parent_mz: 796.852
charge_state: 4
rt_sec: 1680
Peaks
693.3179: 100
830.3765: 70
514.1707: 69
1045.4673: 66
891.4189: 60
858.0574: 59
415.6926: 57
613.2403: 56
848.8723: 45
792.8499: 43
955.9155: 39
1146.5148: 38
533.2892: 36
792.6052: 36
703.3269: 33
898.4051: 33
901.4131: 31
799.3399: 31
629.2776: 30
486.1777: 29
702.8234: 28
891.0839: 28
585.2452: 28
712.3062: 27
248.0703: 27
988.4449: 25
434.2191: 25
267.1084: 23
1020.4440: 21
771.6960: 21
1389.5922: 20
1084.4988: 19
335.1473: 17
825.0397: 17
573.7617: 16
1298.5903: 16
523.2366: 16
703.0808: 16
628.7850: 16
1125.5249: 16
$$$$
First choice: SC(cam)EHVVC(cam)PRPQSC(cam)VVDQTGSAHC(cam)VVC(cam)R (prob. 0.99)
PTMs: carbamidomethylation on C2, carbamidomethylation on C7, carbamidomethylation on C13, carbamidomethylation on C23 and carbamidomethylation on C26
Monoisotopic mass: 3183.3889 Da
Explained intensity: 89%
Cleavages seen: 18 of 26
Protein: Follistatin-related protein 3 (FSTL3, O95633)
Protein positions: 170-196
Taxon: Homo sapiens
Neutral mass: 3183.379 Da
Assigned peaks: 335.1473 y2; 434.2191 y3; 533.2892 y4; 693.3179 y5; 830.3765 y6; 415.6926 y6^2+; 901.4131 y7; 988.4449 y8; 1045.4673 y9; 523.2366 y9^2+; 1146.5148 y10; 573.7617 y10^2+; 1389.5922 y12; 771.6960 y20^3+; 825.0397 y21^3+; 858.0574 y22^3+; 891.0839 y23^3+; 248.0703 b2; 514.1707 b4; 613.2403 b5; 712.3062 b6; 799.3399 b13^2+; 848.8723 b14^2+; 898.4051 b15^2+; 955.9155 b16^2+; 628.7850 y11-H2O^2+; 629.2776 y11-NH3^2+; 486.1777 a4; 585.2452 a5; 792.6052 precursor-NH3^4+; 267.1084 internal EH; 792.8499 precursor-NH3^4+ iso1; 891.4189 y23^3+ iso1

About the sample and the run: Species sampled: Homo sapiens. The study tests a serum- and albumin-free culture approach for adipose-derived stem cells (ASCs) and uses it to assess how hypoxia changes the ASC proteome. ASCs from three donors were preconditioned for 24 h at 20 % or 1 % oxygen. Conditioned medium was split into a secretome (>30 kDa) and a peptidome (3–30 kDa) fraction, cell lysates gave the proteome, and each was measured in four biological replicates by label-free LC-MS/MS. Experimental condition: strain: primary adipose-derived stem cells; medium: StemPro E8 serum- and albumin-free medium; time: 24 h preconditioning; method: nanoUPLC C18 reversed phase, Q Exactive Plus, positive mode, label-free. The sample was digested using trypsin. The experiment used HCD for fragmentation.